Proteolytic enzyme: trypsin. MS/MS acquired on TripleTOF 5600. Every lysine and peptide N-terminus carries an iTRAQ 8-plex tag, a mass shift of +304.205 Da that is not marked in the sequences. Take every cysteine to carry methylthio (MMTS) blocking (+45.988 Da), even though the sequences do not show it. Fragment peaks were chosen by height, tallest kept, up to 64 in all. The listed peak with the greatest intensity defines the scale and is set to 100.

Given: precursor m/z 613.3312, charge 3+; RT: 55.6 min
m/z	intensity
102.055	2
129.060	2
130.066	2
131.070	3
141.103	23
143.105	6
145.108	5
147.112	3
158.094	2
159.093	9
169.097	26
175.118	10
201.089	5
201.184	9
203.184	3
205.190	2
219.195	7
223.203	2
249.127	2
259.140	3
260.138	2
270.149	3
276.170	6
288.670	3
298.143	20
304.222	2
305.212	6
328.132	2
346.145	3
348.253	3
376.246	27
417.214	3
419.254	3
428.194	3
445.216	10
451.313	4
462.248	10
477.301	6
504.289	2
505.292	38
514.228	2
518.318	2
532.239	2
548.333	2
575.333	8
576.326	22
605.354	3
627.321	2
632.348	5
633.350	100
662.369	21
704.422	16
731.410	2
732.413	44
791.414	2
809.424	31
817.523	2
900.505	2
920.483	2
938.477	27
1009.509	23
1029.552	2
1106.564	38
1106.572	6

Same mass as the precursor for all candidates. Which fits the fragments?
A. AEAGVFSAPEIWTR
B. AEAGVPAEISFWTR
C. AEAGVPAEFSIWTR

It is C, AEAGVPAEFSIWTR. b and y ions with a match: 10 for A, 14 for B and 16 for C.

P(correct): 0.99
Peaks accounted for: y1 (175.118), y2 (276.170), y3 (462.248), y4 (575.333), y5 (662.369), y6 (809.424), y7 (938.477), y8 (1009.509), y9 (1106.564), b1 (376.246), b2 (505.292), b3 (576.326), b4 (633.350), b5 (732.413), b7 (900.505), b8 (1029.552), y1-NH3 (158.094), y2-NH3 (259.140), y3-NH3 (445.216), y6-H2O (791.414), a1 (348.253), a2 (477.301), a3 (548.333), a4 (605.354), a5 (704.422), int PA-CO (141.103), int PA (169.097), int EA (201.089), int PAEFS (532.239), immonium E (102.055), immonium W (159.093), tag ion (305.212)